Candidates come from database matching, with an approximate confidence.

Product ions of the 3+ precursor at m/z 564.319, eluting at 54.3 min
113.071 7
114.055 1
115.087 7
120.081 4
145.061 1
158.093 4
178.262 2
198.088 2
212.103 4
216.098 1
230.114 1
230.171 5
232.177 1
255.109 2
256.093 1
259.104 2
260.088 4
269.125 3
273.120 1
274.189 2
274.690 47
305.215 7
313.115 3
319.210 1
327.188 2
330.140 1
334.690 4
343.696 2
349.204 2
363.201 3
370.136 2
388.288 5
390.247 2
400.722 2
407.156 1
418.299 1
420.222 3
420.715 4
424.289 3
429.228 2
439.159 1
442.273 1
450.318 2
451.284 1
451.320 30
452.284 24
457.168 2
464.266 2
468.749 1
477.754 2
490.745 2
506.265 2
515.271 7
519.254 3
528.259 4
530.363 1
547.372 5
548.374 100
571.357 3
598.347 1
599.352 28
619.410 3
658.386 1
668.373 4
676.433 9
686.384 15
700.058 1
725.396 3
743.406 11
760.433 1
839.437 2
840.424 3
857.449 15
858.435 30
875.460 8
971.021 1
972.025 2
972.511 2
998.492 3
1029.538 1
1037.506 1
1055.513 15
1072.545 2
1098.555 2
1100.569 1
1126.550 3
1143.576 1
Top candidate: (tmtpro)-FFSGDR(cit)GAPK(tmtpro) (prob. 0.90)
PTMs: a TMTpro tag on the N-terminus, citrullination on R6 and a TMTpro tag on K10 | Chemical formula: C65[13C]14H121N15[15N]4O21 | Theoretical neutral mass: 1689.9336 Da | Bonds covered: 9 of 9 | Source protein: Myelin basic protein (Mbp, P04370) | Position in protein: 176-185 | Protein's organism: Mus musculus | Neutral mass: 1689.935 Da
Assignments:
  451.320 y1+
  548.374 y2+
  274.690 y2++
  619.410 y3+
  676.433 y4+
  452.284 b1+
  599.352 b2+
  686.384 b3+
  743.406 b4+
  858.435 b5+
  1072.545 b7+
  1143.576 b8+
  530.363 y2-H2O+
  668.373 b3-H2O+
  725.396 b4-H2O+
  840.424 b5-H2O+
  998.492 b6-NH3+
  1055.513 b7-NH3+
  528.259 b7-NH3++
  1126.550 b8-NH3+
  424.289 a1+
  571.357 a2+
  658.386 a3+
  145.061 int SG
  260.088 int SGD
  273.120 int DR(cit)
  330.140 int GDR(cit)
  407.156 int FSGD
  120.081 imm F
  305.215 tag ion

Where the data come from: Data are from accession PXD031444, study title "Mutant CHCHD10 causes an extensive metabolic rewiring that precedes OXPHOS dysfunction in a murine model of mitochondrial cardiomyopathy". The sample originates from Mus musculus. Recorded for this sample: material: heart. Digested with trypsin. MS2 spectra: HCD, acquired on Orbitrap Fusion Lumos.